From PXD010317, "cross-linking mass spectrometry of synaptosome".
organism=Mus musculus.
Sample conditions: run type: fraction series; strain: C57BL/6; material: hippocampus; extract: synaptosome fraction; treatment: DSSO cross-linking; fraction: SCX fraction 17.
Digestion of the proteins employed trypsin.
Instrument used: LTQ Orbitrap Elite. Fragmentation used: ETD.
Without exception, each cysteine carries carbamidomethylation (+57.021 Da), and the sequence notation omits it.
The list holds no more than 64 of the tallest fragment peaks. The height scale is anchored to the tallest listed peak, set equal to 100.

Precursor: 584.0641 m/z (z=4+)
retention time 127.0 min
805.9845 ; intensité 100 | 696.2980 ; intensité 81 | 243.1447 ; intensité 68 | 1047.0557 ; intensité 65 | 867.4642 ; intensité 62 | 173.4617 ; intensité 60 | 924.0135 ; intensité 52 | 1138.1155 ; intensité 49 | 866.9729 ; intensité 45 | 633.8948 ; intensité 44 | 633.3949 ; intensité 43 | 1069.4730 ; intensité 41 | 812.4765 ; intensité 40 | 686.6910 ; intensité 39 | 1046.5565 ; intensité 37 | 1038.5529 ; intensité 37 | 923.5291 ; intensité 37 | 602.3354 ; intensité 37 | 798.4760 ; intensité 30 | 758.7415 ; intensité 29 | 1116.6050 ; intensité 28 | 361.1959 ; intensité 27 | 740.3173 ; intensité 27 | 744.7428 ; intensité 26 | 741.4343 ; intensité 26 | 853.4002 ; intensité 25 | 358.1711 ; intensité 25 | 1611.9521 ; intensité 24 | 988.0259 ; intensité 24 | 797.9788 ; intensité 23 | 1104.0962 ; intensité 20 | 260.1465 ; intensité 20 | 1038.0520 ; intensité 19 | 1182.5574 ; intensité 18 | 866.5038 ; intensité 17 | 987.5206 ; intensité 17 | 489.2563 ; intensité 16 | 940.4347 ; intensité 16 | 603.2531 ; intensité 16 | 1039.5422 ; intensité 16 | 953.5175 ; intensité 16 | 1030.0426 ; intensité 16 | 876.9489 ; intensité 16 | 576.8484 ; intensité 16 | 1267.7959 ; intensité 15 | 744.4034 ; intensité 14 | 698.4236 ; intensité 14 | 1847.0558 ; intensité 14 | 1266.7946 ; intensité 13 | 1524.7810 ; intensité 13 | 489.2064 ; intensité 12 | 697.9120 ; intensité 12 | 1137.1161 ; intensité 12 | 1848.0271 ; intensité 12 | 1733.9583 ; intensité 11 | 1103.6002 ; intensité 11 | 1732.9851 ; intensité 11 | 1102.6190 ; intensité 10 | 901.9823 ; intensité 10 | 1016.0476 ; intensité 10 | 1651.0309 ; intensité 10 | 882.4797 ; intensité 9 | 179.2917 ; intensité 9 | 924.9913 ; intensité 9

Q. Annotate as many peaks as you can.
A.
243.14: c2
260.15: z2
358.17: c3
361.20: z3
489.21: c4
489.26: z4
576.85: z10++
602.34: z5
603.25: c5
633.39: z11++
633.89: z11++ M+1
697.91: z12++
740.32: c6
741.43: z13++
744.40: c19+++
744.74: c19+++ M+1
797.98: z14++
798.48: z14++ M+1
812.48: z7
853.40: c7
866.50: z15++
866.97: c15++
923.53: z16++
940.43: c8
987.52: c17++
988.03: c17++ M+1
1038.05: c18++
1038.55: c18++ M+1
1046.56: z18++
1047.06: z18++ M+1
1069.47: c9
1182.56: c10
1266.79: z11+H
1267.80: z11+H M+1
1847.06: z16+H

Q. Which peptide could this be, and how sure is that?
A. QPDMNHLSELALRLPLQTRT [secure, 99%]

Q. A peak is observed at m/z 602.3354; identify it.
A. m/z 602.3354 = z5; the last 5 residues (LQTRT), charge 1+.